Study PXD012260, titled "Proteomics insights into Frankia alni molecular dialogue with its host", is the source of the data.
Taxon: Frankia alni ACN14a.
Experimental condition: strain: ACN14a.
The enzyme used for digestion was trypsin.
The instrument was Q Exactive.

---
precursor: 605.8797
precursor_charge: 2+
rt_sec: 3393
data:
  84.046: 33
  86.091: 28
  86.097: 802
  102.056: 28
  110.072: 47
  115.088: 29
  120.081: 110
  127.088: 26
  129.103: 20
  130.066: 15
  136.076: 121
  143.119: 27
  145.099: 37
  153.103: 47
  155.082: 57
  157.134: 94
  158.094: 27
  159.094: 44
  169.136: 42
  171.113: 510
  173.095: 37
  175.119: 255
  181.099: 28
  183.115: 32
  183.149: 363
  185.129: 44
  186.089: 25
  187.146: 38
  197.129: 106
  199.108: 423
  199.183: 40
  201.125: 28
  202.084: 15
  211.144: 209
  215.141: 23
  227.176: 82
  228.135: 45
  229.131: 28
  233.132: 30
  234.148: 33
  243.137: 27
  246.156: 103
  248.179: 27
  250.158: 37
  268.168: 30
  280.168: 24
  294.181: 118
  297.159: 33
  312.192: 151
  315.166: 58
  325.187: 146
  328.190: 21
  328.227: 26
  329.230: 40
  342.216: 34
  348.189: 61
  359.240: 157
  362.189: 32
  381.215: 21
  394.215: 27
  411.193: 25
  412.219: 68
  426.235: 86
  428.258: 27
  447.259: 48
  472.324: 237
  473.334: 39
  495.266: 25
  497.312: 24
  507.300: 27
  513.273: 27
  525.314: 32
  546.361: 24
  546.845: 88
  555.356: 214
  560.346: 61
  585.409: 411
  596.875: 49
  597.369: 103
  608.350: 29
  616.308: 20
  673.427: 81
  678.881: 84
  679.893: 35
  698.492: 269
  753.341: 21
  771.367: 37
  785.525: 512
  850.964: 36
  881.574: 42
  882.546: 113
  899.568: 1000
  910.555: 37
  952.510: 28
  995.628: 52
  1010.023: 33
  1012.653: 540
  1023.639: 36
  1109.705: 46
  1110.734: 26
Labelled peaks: 175.119 -> y1+ | 246.156 -> y2+ | 359.240 -> y3+ | 472.324 -> y4+ | 585.409 -> y5+ | 698.492 -> y6+ | 785.525 -> y7+ | 899.568 -> y8+ | 1012.653 -> y9+ | 1109.705 -> y10+ | 555.356 -> y10++ | 199.108 -> b2+ | 312.192 -> b3+ | 426.235 -> b4+ | 158.094 -> y1-NH3+ | 229.131 -> y2-NH3+ | 342.216 -> y3-NH3+ | 882.546 -> y8-NH3+ | 995.628 -> y9-NH3+ | 546.845 -> y10-NH3++ | 181.099 -> b2-H2O+ | 294.181 -> b3-H2O+ | 171.113 -> a2+ | 596.875 -> precursor-H2O++ | 597.369 -> precursor-NH3++ | 157.134 -> internal LA-CO | 183.115 -> internal SL-H2O | 183.149 -> internal PL-CO | 185.129 -> internal LA | 199.183 -> internal LL-CO | 201.125 -> internal SL | 202.084 -> internal NS | 211.144 -> internal PL | 227.176 -> internal LL | 228.135 -> internal LN | 315.166 -> internal LNS | 325.187 -> internal PLN | 412.219 -> internal PLNS | 86.097 -> imm. L/I
Top candidate: TPLNSLLILAR
Confidence: confident
Molecular formula: C55H99N15O15
Mass error: +0.3 ppm
Share of listed intensity explained: 77%
Cleavages seen: 10 of 10
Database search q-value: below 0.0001
Protein match: Circadian input-output histidine kinase CikA (FRAAL6455, Q0RBV2)
Taxon: Frankia alni